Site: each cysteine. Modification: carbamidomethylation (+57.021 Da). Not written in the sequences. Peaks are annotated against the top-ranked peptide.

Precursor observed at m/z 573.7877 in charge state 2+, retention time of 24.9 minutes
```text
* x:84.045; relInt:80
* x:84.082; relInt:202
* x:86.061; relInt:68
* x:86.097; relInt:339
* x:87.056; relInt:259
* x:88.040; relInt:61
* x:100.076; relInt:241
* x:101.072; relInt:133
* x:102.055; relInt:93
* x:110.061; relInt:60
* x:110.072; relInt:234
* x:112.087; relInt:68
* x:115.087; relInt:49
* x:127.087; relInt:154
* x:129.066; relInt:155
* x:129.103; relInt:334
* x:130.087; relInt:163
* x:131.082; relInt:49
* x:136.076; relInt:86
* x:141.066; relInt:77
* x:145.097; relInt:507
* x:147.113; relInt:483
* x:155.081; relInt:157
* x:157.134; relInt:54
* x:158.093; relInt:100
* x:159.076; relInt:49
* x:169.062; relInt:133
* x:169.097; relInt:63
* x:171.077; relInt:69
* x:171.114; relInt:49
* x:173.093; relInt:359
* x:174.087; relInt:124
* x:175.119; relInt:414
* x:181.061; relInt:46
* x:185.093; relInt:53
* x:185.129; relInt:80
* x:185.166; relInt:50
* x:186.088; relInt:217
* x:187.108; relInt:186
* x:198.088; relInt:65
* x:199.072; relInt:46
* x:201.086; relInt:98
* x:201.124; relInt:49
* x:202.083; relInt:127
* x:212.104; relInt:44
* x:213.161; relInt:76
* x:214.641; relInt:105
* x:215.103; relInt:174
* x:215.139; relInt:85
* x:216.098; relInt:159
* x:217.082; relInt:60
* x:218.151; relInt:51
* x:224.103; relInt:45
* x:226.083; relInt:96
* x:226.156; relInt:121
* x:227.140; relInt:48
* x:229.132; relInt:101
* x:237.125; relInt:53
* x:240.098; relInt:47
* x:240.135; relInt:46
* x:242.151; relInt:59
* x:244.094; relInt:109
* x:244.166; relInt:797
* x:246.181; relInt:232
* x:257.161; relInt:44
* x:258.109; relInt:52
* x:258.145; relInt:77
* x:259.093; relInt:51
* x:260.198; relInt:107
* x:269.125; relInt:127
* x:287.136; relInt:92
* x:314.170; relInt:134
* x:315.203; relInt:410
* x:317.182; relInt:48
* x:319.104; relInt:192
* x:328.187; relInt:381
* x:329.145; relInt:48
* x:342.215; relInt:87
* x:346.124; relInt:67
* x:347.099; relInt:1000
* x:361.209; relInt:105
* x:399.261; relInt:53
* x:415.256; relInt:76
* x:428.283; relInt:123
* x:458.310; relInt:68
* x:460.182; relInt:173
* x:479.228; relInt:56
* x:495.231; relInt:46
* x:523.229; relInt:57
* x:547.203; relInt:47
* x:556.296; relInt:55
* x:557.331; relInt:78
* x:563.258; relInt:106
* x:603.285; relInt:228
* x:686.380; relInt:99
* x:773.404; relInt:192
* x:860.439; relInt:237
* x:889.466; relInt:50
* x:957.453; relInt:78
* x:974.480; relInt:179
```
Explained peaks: 147.113 [y1], 244.166 [y2], 315.203 [y3], 428.283 [y4], 557.331 [y5], 686.380 [y6], 773.404 [y7], 860.439 [y8], 974.480 [y9], 173.093 [b2], 287.136 [b3], 129.103 [y1-H2O], 130.087 [y1-NH3], 226.156 [y2-H2O], 227.140 [y2-NH3], 957.453 [y9-NH3], 479.228 [y9-NH3^2], 155.081 [b2-H2O], 269.125 [b3-H2O], 145.097 [a2], 314.170 [int(EIA)], 346.124 [int(SEE)], 84.045 [Imm-E-H2O], 84.082 [Imm-K-NH3], 86.097 [Imm-L/I], 87.056 [Imm-N], 102.055 [Imm-E]
Rank 1: ATNSSEEIAPK
Assignment confidence: 0.99
Mods: none; Calculated mass: 1145.5564 Da; Mass error: +3.8 ppm; Intensity explained: 41%; Source protein: Large ribosomal subunit protein mL64 (CELE_K07A1.10, P90915); Taxon: Caenorhabditis elegans; Precursor neutral mass: 1145.561 Da; Specificity: one end was not made by the enzyme

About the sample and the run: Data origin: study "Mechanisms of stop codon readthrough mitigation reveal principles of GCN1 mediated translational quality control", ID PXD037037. The study's record names Caenorhabditis elegans and Homo sapiens. The peptides result from digestion with trypsin. Spectra were recorded on Q Exactive HF using HCD fragmentation.